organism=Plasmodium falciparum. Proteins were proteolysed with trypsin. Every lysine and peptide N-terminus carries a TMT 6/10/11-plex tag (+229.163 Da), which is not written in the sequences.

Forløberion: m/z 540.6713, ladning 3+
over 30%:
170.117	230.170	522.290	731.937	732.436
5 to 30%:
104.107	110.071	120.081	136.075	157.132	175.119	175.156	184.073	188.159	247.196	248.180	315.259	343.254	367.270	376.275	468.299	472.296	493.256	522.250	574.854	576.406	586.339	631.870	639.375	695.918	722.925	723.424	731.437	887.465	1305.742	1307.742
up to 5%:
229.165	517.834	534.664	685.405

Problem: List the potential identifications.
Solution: LENVSDKK (prob. 99%)

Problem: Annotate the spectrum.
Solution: 230.17: tag ion | 367.27: y2++ | 887.47: b6 | 639.38: y7++ | 376.28: y1 | 574.85: y6++ | 472.30: b2 | 586.34: b3 | 315.26: a1 | 343.25: b1 | 468.30: y4++ | 534.66: precursor-H2O+++ | 685.41: b4 | 517.83: y5++

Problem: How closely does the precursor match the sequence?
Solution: With a calculated m/z of 540.6694, the error comes to +3.6 ppm.

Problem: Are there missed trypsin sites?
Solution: The chain stayed uncut after K7, which makes 1.

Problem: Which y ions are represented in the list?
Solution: y1, y2, y4, y5, y6 and y7.

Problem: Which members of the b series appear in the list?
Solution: b1, b2, b3, b4 and b6.